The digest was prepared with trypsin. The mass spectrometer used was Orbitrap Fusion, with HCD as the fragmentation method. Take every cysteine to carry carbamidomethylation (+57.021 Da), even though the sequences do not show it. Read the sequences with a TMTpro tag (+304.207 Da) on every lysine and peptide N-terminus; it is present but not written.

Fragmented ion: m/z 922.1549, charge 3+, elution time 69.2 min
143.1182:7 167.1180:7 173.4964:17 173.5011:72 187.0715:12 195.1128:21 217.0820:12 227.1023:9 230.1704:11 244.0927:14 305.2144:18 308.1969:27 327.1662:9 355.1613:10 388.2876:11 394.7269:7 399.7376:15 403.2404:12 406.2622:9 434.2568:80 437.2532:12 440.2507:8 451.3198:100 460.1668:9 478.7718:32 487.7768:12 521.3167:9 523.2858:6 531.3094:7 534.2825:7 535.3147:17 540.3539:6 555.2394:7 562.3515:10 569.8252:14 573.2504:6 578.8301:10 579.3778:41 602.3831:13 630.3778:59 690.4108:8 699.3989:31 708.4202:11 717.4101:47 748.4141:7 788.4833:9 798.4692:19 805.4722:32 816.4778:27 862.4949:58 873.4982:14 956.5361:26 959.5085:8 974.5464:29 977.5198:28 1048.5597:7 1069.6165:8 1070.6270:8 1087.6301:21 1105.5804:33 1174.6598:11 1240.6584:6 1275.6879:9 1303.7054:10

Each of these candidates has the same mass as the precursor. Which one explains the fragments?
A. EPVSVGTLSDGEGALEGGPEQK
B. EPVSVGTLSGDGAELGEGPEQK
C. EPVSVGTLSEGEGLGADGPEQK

Option C: EPVSVGTLSEGEGLGADGPEQK. Matched b and y ion counts: 16 for A, 16 for B and 20 for C.

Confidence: 0.99
Peak assignments:
451.3198  y(1)
579.3778  y(2)
708.4202  y(3)
805.4722  y(4)
403.2404  y(4)^2
862.4949  y(5)
977.5198  y(6)
1048.5597  y(7)
1105.5804  y(8)
1275.6879  y(10)
434.2568  b(1)
531.3094  b(2)
630.3778  b(3)
717.4101  b(4)
816.4778  b(5)
873.4982  b(6)
974.5464  b(7)
1087.6301  b(8)
1174.6598  b(9)
1303.7054  b(10)
562.3515  y(2)-NH3
690.4108  y(3)-H2O
394.7269  y(4)-NH3^2
959.5085  y(6)-H2O
699.3989  b(4)-H2O
798.4692  b(5)-H2O
956.5361  b(7)-H2O
1069.6165  b(8)-H2O
406.2622  a(1)
602.3831  a(3)
788.4833  a(5)
187.0715  internal-EG
217.0820  internal-SE
227.1023  internal-PE
244.0927  internal-GEG
355.1613  internal-PEQ
440.2507  internal-PVSVG
305.2144  tag ion
1070.6270  b(8)-H2O+i